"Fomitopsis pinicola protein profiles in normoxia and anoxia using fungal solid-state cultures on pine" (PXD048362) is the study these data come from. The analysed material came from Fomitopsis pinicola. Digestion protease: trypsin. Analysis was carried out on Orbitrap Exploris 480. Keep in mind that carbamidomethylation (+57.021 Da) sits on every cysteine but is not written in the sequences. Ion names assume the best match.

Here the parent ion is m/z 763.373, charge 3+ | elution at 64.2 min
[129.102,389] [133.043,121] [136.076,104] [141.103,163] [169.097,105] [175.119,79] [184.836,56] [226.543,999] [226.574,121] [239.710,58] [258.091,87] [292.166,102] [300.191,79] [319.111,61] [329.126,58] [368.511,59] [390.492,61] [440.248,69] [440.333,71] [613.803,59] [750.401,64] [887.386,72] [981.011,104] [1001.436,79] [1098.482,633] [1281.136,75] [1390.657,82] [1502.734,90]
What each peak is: 133.043 -> immonium C(cam), 136.076 -> immonium Y, 141.103 -> a(2), 169.097 -> b(2), 175.119 -> y(1), 300.191 -> internal-LSV, 329.126 -> b(3), 613.803 -> y(10)++, 887.386 -> y(7), 1001.436 -> y(8), 1098.482 -> y(9), 1502.734 -> y(12)
Candidate: APCSALSVIYKPNGEFESYR (90%)
Calculated monoisotopic mass: 2287.0943 Da | Cleavages seen: 8 of 19 | Measured neutral mass: 2287.097 Da | Peptide ends: one end was not made by the enzyme